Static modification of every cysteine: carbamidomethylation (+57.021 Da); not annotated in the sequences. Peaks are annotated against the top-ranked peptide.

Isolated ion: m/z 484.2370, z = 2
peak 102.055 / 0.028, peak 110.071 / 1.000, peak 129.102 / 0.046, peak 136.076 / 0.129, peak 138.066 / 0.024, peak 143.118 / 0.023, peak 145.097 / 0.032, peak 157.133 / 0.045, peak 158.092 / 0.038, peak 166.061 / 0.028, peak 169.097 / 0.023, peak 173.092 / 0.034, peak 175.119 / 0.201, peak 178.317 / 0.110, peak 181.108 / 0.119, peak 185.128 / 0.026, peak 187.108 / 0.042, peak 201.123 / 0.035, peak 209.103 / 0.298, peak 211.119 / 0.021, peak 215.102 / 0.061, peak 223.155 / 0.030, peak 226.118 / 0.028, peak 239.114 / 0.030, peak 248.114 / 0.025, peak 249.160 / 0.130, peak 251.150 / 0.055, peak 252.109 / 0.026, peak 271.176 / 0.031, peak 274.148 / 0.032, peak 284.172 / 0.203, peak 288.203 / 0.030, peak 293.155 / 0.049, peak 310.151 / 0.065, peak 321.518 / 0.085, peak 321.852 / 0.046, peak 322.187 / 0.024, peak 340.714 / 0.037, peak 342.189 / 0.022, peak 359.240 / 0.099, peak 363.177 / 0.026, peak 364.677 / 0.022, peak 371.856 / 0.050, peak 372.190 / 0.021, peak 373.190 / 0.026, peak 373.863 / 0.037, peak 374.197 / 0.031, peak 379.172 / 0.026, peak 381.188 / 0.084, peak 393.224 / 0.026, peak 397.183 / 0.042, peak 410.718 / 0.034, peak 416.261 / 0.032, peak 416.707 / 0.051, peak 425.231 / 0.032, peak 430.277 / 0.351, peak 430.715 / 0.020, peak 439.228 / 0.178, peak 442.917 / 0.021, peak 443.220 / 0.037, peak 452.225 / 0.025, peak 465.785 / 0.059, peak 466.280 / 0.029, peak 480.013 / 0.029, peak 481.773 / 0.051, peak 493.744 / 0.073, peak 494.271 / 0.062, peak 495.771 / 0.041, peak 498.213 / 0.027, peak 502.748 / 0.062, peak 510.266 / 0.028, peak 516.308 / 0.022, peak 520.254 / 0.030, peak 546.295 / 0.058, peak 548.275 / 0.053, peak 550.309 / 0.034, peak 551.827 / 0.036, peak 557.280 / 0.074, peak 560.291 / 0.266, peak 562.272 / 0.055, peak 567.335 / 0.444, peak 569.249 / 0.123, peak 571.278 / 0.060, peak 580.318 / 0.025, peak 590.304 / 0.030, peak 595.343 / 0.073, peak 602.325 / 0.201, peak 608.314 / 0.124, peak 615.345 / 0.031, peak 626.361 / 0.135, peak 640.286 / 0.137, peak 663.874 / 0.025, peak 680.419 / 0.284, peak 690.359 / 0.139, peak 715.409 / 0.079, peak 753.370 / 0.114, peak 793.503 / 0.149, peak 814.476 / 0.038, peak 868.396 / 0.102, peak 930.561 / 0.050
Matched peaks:
| m/z | ion |
|---|---|
| 136.076 | Imm-Y |
| 158.092 | y1-NH3 |
| 175.119 | y1 |
| 187.108 | a2 |
| 215.102 | b2 |
| 498.213 | y3 |
| 569.249 | y4 |
| 640.286 | y5 |
| 753.370 | y6 |
| 868.396 | y7 |
Peptide matches:
* VDLAACYR (0.90)
Elemental formula: C41H66N12O13S; Theoretical neutral mass: 966.4593 Da; Precursor error: +0.2 ppm; Explained intensity: 12%; Bond coverage: 6 of 7; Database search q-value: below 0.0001; Order taken from the database: C6-Y7
Likely co-fragmented peptide: HATALNHSATHLLHAALR (4+), giving b2 209.103, y2 288.203, b3 310.151, y3 359.240, b4 381.188, y4 430.277, b5 494.271, y5 567.335, b6 608.314, y6 680.419, y7 793.503, y8 930.561

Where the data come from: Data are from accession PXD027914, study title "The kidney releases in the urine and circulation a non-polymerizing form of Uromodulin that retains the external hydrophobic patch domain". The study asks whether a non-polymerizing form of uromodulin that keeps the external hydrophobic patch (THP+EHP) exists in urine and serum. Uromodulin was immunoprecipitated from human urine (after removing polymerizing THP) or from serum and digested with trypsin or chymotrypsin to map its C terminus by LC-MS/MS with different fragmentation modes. Conditions of this sample: organism: Homo sapiens; method: Orbitrap Fusion Lumos, trypsin digest, EThcD. Peptides were generated by digestion with trypsin. The fragments were produced by HCD.